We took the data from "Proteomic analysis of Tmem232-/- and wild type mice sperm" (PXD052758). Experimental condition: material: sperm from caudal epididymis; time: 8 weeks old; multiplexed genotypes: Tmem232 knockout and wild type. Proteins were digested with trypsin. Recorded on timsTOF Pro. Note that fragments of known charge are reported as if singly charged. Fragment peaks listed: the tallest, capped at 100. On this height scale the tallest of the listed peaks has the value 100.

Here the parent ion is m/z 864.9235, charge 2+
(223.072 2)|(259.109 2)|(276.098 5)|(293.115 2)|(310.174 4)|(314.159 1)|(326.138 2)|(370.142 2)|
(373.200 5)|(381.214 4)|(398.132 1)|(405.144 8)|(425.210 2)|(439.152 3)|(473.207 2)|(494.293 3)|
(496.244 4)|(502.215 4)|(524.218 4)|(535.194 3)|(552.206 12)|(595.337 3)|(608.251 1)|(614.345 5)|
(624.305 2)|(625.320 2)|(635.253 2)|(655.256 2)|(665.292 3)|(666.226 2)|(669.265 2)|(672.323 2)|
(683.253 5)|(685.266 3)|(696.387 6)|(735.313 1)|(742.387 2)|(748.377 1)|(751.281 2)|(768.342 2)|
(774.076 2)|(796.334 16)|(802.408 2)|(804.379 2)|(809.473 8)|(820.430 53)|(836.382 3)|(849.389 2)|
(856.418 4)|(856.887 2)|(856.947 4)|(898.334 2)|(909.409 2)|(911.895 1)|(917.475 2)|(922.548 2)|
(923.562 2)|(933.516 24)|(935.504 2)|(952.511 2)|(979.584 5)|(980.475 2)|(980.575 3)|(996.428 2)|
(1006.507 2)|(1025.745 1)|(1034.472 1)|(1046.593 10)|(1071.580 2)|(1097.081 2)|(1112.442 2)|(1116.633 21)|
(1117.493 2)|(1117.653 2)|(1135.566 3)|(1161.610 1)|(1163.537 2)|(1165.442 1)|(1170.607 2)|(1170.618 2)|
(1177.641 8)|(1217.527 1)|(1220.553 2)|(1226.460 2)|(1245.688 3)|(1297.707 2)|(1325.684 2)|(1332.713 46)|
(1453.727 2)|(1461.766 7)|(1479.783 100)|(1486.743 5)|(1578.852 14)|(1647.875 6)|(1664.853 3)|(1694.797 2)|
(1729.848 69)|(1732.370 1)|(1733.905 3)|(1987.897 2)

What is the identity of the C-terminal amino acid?
R (arginine).

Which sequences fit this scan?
{"M(ox)QEFMILPVGASSFR": "99%"}

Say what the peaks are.
y4 496.244, y6 624.305, y8 820.430, y9 933.516, y10 1046.593, y11 1177.641, y13 1453.727, b2 276.098, b3 405.144, b4 552.206, b5 683.253, b6 796.334, b7 909.409, y8-H2O 802.408, b4-NH3 535.194, b5-NH3 666.226, a4 524.218, a5 655.256, a6 768.342, p-NH3++ 856.418